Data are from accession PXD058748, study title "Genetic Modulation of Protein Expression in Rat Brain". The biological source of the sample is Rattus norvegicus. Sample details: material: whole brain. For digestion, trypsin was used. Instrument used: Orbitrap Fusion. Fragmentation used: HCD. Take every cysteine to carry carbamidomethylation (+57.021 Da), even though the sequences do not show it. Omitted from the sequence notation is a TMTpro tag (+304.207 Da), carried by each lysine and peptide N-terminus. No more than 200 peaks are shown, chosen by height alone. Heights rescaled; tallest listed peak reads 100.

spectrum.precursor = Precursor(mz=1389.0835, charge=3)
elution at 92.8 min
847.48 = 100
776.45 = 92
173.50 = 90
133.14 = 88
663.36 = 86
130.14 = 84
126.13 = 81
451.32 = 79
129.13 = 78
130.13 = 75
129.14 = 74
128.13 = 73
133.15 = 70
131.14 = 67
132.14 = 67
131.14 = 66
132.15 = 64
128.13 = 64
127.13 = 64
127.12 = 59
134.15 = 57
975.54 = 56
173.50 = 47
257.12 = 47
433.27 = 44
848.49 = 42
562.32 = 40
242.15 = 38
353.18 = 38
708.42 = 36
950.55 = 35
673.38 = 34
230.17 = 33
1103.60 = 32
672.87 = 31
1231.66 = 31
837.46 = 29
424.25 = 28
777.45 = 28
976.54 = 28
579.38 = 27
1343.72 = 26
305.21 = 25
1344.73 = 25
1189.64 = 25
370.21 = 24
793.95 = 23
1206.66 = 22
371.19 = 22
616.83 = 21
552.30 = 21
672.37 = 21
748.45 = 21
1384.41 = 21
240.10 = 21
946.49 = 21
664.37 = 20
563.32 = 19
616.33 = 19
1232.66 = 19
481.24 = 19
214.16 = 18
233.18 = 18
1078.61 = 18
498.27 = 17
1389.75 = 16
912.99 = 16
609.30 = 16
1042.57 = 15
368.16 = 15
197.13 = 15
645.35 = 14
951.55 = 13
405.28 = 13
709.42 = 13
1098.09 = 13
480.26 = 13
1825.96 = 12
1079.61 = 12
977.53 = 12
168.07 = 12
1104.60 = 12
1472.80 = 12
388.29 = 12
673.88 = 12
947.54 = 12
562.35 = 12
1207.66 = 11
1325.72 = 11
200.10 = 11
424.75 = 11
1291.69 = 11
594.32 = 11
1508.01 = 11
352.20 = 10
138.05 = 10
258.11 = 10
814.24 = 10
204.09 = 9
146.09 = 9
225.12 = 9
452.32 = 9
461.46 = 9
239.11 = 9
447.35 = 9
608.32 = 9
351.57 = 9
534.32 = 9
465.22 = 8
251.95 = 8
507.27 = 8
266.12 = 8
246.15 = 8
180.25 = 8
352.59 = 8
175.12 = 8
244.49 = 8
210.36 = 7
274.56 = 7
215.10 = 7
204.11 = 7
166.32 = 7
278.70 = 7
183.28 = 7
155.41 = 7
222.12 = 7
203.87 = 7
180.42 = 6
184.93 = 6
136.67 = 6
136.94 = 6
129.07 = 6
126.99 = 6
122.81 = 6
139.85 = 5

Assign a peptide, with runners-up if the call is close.
QETLAQQQLQLEQIQQLQQQLHQQLEEQK
Match confidence: high, 99%

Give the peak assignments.
reporter (126.13), reporter (127.12), reporter (127.13), reporter (128.13), reporter (128.13), reporter (129.13), reporter (129.14), reporter (130.13), reporter (130.14), reporter (131.14), reporter (131.14), reporter (132.14), reporter (132.15), reporter (133.14), reporter (133.15), reporter (134.15), internal AQ (200.10), internal QL-CO (214.16), internal EQ-H2O (240.10), internal QL (242.15), internal QQ (257.12), internal EQ (258.11), internal HQ (266.12), intact tag (305.21), internal QLE-H2O (353.18), internal QQL (370.21), internal QLE (371.19), a1 (405.28), b1 (433.27), y1 (451.32), y1 M+1 (452.32), internal QQQL (498.27), internal QQLH (507.27), a2 (534.32), b2 (562.32), y2-NH3 (562.35), b2 M+1 (563.32), y2 (579.38), b3-H2O (645.35), b3 (663.36), b3 M+1 (664.37), y8^2 (672.37), y8^2 M+1 (672.87), y8^2 M+2 (673.38), y8^2 M+3 (673.88), y3 (708.42), y3 M+1 (709.42), a4 (748.45), b4 (776.45), b4 M+1 (777.45), y4 (837.46), b5 (847.48), b5 M+1 (848.49), a6 (947.54), y5 (950.55), y5 M+1 (951.55), b6 (975.54), b6 M+1 (976.54), y13^2 (977.53), y6 (1078.61), y6 M+1 (1079.61), b7 (1103.60), b7 M+1 (1104.60), y7-NH3 (1189.64), y7 (1206.66), y7 M+1 (1207.66), b8 (1231.66), b8 M+1 (1232.66), y8-H2O (1325.72), y8 (1343.72), y8 M+1 (1344.73), b10 (1472.80), b13-NH3 (1825.96)

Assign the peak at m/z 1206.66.
m/z 1206.66 is y7: the last 7 residues (QQLEEQK), charge 1+.

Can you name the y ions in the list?
y1, y2, y3, y4, y5, y6, y7, y8 and y13.

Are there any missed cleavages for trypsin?
Missed cleavages: none.